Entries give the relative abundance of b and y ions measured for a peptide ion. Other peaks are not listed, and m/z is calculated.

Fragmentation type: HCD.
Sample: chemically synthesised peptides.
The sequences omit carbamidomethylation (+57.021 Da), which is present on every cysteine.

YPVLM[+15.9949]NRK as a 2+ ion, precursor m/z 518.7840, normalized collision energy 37
[873.50,22] [y7]
[776.44,53] [y6]
[677.38,82] [y5]
[564.29,25] [y4]
[473.28,6] [b4]
[437.25,100] [y7^2+]
[417.26,10] [y3]
[388.73,12] [y6^2+]
[360.19,9] [b3]
[339.19,13] [y5^2+]
[303.21,3] [y2]
[261.12,36] [b2]
[147.11,10] [y1]

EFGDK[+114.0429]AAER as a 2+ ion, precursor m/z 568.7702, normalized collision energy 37
[1007.49,4] [y8]
[860.42,79] [y7]
[803.40,25] [y6]
[688.37,41] [y5]
[504.25,4] [y8^2+]
[446.24,100] [y4]
[430.71,6] [y7^2+]
[402.20,14] [y6^2+]
[375.20,55] [y3]
[344.69,6] [y5^2+]
[304.16,20] [y2]
[277.12,3] [b2]
[175.12,36] [y1]

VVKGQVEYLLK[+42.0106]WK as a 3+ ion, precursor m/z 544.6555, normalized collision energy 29
[1305.72,3] [y10]
[1129.66,1] [b10]
[1120.64,2] [y8]
[1021.57,10] [y7]
[1016.58,8] [b9]
[903.49,26] [b8]
[892.53,64] [y6]
[766.95,12] [y12^2+]
[740.43,38] [b7]
[729.47,51] [y5]
[717.41,27] [y11^2+]
[616.38,100] [y4]
[611.39,26] [b6]
[512.32,24] [b5]
[508.79,1] [b9^2+]
[503.30,54] [y3]
[452.25,6] [b8^2+]
[446.77,6] [y6^2+]
[370.72,11] [b7^2+]
[365.24,9] [y5^2+]
[333.19,32] [y2]
[327.24,2] [b3]
[308.69,8] [y4^2+]
[306.20,5] [b6^2+]
[256.66,2] [b5^2+]
[199.14,14] [b2]
[147.11,6] [y1]

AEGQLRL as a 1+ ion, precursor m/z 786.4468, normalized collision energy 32
[655.35,31] [b6]
[586.37,100] [y5]
[499.25,14] [b5]
[401.29,7] [y3]
[386.17,29] [b4]
[288.20,12] [y2]
[258.11,5] [b3]
[201.09,21] [b2]

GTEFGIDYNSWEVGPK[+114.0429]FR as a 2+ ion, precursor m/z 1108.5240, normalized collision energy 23
[1894.86,2] [b16]
[1781.86,4] [y14]
[1724.84,2] [y13]
[1611.76,27] [y12]
[1555.67,5] [b14]
[1498.65,22] [b13]
[1496.73,17] [y11]
[1399.58,11] [b12]
[1333.66,22] [y10]
[1270.54,6] [b11]
[1219.62,23] [y9]
[1132.59,17] [y8]
[1084.46,7] [b10]
[1080.01,6] [y17^2+]
[1029.49,11] [y16^2+]
[997.43,10] [b9]
[964.97,30] [y15^2+]
[946.51,28] [y7]
[891.43,18] [y14^2+]
[883.38,11] [b8]
[862.92,5] [y13^2+]
[817.47,31] [y6]
[806.38,4] [y12^2+]
[720.32,14] [b7]
[718.40,100] [y5]
[661.38,22] [y4]
[605.29,15] [b6]
[492.21,6] [b5]
[435.19,4] [b4]
[322.19,7] [y2]
[288.12,3] [b3]
[175.12,9] [y1]

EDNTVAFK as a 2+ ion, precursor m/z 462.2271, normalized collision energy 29
[794.40,10] [y7]
[679.38,26] [y6]
[565.33,23] [y5]
[464.29,43] [y4]
[365.22,100] [y3]
[294.18,48] [y2]
[245.08,8] [b2]
[147.11,48] [y1]

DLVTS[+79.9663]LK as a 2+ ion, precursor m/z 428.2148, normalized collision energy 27
[740.40,1] [y6]
[627.31,100] [y5]
[528.24,27] [y4]
[427.20,6] [y3]
[328.19,5] [b3]
[314.16,5] [y5^2+]
[260.20,16] [y2]
[229.12,76] [b2]
[147.11,11] [y1]

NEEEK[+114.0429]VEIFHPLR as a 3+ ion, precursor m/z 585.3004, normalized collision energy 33
[1010.58,28] [y8]
[972.43,4] [b7]
[911.51,44] [y7]
[843.38,3] [b6]
[820.43,4] [y12^2+]
[782.47,26] [y6]
[755.90,18] [y11^2+]
[744.32,2] [b5]
[691.38,11] [y10^2+]
[669.38,53] [y5]
[626.86,16] [y9^2+]
[543.26,3] [b8^2+]
[522.31,52] [y4]
[505.79,20] [y8^2+]
[502.18,2] [b4]
[456.26,12] [y7^2+]
[391.74,11] [y6^2+]
[385.26,100] [y3]
[373.14,10] [b3]
[335.20,9] [y5^2+]
[288.20,3] [y2]
[261.66,15] [y4^2+]
[244.09,27] [b2]
[175.12,14] [y1]

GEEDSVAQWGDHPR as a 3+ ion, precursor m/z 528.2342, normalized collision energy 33
[1152.55,4] [y10]
[1065.52,5] [y9]
[966.45,57] [y8]
[895.42,39] [y7]
[816.34,2] [b8]
[767.36,100] [y6]
[698.82,28] [y12^2+]
[634.29,23] [y11^2+]
[617.24,2] [b6]
[581.28,78] [y5]
[576.78,26] [y10^2+]
[533.26,16] [y9^2+]
[524.26,9] [y4]
[518.17,1] [b5]
[483.73,57] [y8^2+]
[448.21,10] [y7^2+]
[409.23,55] [y3]
[384.18,18] [y6^2+]
[316.11,9] [b3]
[291.14,4] [y5^2+]
[272.17,54] [y2]
[205.12,3] [y3^2+]
[187.07,90] [b2]
[175.12,10] [y1]

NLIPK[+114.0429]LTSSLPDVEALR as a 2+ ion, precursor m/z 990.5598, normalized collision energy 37
[1752.99,2] [y15]
[1639.90,93] [y14]
[1621.88,6] [b14]
[1542.85,10] [y13]
[1300.71,92] [y12]
[1187.63,100] [y11]
[1086.58,59] [y10]
[999.55,31] [y9]
[912.51,22] [y8]
[820.45,37] [y14^2+]
[811.44,5] [b14^2+]
[799.43,73] [y7]
[771.93,3] [y13^2+]
[702.38,5] [y6]
[587.35,78] [y5]
[488.28,9] [y4]
[359.24,24] [y3]
[341.22,31] [b3]
[288.20,3] [y2]
[228.13,71] [b2]
[175.12,21] [y1]

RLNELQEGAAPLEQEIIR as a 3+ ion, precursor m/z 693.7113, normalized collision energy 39
[1325.71,2] [y12]
[1196.66,5] [y11]
[1139.64,3] [y10]
[1082.56,14] [b10]
[1068.60,11] [y9]
[1011.52,22] [b9]
[997.57,100] [y8]
[940.48,37] [b8]
[900.51,30] [y7]
[896.47,1] [b16^2+]
[883.46,10] [b7]
[787.43,39] [y6]
[754.42,30] [b6]
[711.37,2] [b13^2+]
[658.39,26] [y5]
[626.36,43] [b5]
[530.33,10] [y4]
[513.28,47] [b4]
[499.29,12] [y8^2+]
[470.75,4] [b8^2+]
[442.24,8] [b7^2+]
[401.29,11] [y3]
[384.24,5] [b3]
[377.71,6] [b6^2+]
[313.68,7] [b5^2+]
[288.20,9] [y2]
[270.19,2] [b2]
[257.14,2] [b4^2+]
[175.12,23] [y1]